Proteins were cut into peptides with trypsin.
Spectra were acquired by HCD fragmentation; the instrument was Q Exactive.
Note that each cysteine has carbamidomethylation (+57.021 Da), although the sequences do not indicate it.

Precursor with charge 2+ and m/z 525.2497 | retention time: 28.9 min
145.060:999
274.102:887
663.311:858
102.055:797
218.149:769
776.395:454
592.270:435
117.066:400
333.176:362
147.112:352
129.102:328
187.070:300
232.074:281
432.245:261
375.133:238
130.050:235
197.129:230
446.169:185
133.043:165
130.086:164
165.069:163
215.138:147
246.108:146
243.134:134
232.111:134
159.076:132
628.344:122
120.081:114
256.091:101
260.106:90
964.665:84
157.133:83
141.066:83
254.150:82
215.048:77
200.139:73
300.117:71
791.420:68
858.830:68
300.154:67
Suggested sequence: SGELACVDAK
Confidence in the match: very high
Alternatives: none close
Modified residues: only the fixed ones
Monoisotopic mass: 1048.4859 Da
Precursor mass error: -1.0 ppm
Intensity explained: 86%
Bond coverage: 8 of 9
Observed mass: 1048.485 Da
Annotated peaks: 102.06: imm E | 117.07: a2 | 129.10: y1-H2O | 130.09: y1-NH3 | 133.04: imm C(cam) | 145.06: b2 | 147.11: y1 | 159.08: internal GE-CO | 187.07: internal GE | 200.14: y2-H2O | 215.14: internal EL-CO | 218.15: y2 | 232.07: internal AC | 232.11: internal CV-CO | 243.13: internal EL | 246.11: a3 | 256.09: b3-H2O | 260.11: internal CV | 274.10: b3 | 300.15: internal GEL | 333.18: y3 | 375.13: internal CVD | 432.25: y4 | 446.17: internal ACVD | 592.27: y5 | 663.31: y6 | 776.40: y7